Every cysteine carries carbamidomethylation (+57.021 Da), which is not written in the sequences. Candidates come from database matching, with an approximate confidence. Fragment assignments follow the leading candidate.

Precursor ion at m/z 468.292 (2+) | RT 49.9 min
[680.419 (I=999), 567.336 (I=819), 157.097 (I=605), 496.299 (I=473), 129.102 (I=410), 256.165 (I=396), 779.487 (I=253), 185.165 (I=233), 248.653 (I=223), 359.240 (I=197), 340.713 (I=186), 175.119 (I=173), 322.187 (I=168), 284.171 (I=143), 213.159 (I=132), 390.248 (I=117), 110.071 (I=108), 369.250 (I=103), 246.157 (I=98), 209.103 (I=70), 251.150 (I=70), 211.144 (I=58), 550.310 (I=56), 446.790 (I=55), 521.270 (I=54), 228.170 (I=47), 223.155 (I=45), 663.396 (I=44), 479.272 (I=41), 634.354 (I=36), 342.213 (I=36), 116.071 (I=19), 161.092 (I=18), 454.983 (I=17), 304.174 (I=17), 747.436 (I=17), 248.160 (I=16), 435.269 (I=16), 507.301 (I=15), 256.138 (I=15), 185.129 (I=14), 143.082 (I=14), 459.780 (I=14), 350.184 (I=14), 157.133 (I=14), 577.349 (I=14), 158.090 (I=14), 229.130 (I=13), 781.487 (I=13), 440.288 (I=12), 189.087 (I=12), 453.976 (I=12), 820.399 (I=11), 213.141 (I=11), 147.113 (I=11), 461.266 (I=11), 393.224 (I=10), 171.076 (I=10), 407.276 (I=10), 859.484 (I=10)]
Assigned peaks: [(175.119, "y1"), (246.157, "y2"), (359.240, "y3"), (496.299, "y4"), (248.653, "y4^2+"), (567.336, "y5"), (284.171, "y5^2+"), (680.419, "y6"), (340.713, "y6^2+"), (779.487, "y7"), (390.248, "y7^2+"), (157.097, "b1"), (256.165, "b2"), (369.250, "b3"), (440.288, "b4"), (577.349, "b5"), (158.090, "y1-17"), (229.130, "y2-17"), (342.213, "y3-17"), (479.272, "y4-17"), (550.310, "y5-17"), (663.396, "y6-17"), (129.102, "a1"), (228.170, "a2"), (459.780, "precursor-17^2+"), (157.133, "internal LA-28"), (185.129, "internal LA"), (185.165, "internal VL-28"), (209.103, "internal AH"), (213.159, "internal VL"), (223.155, "internal HL-28"), (251.150, "internal HL"), (322.187, "internal LAH"), (393.224, "internal AHLA"), (435.269, "internal LAHL"), (110.071, "imm(H)")]
Best match: (carb)-LVLAHLAR - 99%
Modified residues: carbamylation on the N-terminus; Intensity explained: 93%; Backbone bonds with an ion: 7 of 7; Source protein: Hexokinase-3 (HK3, P52790); Position in protein: 321-328; Measured neutral mass: 934.569 Da

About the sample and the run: Biological source: Homo sapiens. The protease used was trypsin. Fragmentation method: HCD.